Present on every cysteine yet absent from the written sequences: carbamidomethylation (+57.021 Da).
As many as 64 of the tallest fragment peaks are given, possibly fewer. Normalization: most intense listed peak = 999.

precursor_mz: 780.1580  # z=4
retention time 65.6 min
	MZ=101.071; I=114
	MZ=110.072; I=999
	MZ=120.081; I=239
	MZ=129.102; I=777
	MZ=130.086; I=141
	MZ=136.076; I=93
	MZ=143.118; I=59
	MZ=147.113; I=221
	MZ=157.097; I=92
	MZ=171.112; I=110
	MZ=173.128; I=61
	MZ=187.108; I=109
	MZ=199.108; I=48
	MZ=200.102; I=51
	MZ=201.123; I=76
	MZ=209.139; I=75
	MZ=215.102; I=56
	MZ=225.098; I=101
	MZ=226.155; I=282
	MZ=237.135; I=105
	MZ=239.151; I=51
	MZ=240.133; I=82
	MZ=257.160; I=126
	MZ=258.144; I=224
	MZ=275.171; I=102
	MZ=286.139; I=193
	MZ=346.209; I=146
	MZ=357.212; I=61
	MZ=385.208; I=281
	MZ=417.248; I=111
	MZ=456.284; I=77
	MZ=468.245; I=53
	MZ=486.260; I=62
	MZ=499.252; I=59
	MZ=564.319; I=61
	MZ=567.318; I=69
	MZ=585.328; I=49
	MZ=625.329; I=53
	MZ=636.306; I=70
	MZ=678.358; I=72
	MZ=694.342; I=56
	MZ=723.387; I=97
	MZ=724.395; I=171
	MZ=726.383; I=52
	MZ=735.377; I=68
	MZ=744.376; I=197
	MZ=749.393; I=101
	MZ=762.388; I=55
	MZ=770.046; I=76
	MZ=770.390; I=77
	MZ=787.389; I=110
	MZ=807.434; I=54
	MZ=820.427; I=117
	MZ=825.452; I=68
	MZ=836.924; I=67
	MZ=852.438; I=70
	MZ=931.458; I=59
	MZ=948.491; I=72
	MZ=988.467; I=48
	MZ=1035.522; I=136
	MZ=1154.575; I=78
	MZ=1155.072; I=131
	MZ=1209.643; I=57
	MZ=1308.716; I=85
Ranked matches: {"VGLDVTPKPTSNVHVSVAGSHSQAANFAAQK": "almost certain, 98%"}
Intensity explained: 85%; From protein: Perforin-1 (PRF1, P14222); Position in protein: 131-161; Precursor neutral mass: 3116.603 Da; Order not shown by the fragments: V1-G2, L3-D4, V5-T6, P7-K8, P9-N12, S16-V17, A18-H21
Fragment assignments:
* 110.072 = immonium H
* 129.102 = a2
* 226.155 = PK internal
* 385.208 = b4
* 120.081 = immonium F
* 258.144 = y2-NH3
* 147.113 = y1
* 286.139 = GLD internal
* 346.209 = y3
* 130.086 = y1-NH3
* 1035.522 = y10
* 1155.072 = y23++ 13C
* 257.160 = y2-H2O
* 820.427 = y8
* 101.071 = immonium Q
* 417.248 = y4
* 787.389 = y16++
* 171.112 = GL internal
* 187.108 = VS internal
* 237.135 = VH internal
* 275.171 = y2
* 749.393 = y7
* 225.098 = SH internal
* 723.387 = b14++
* 157.097 = b2
* 1308.716 = b13
* 1154.575 = y23++
* 770.046 = y23+++
* 201.123 = VT internal
* 209.139 = VH-CO internal
* 678.358 = y6
* 948.491 = y9
* 636.306 = PTSNVH internal
* 567.318 = b6-H2O
* 836.924 = y17++
* 357.212 = a4
* 564.319 = y5
* 173.128 = VT-CO internal
* 931.458 = y9-NH3
* 499.252 = PTSNV internal
* 143.118 = GL-CO internal
* 1209.643 = b12
* 694.342 = y14++
* 215.102 = DV internal
* 807.434 = b16-H2O++
* 625.329 = PKPTSN internal
* 200.102 = QA internal
* 585.328 = b6
* 199.108 = TP internal

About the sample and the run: Organism: Homo sapiens. Conditions of this sample: material: peripheral blood mononuclear cells; treatment: inflammatory stimulation; extract: nuclear proteins; method: Q Exactive LC-MS/MS. Proteolysis was carried out with trypsin. Acquired with HCD fragmentation.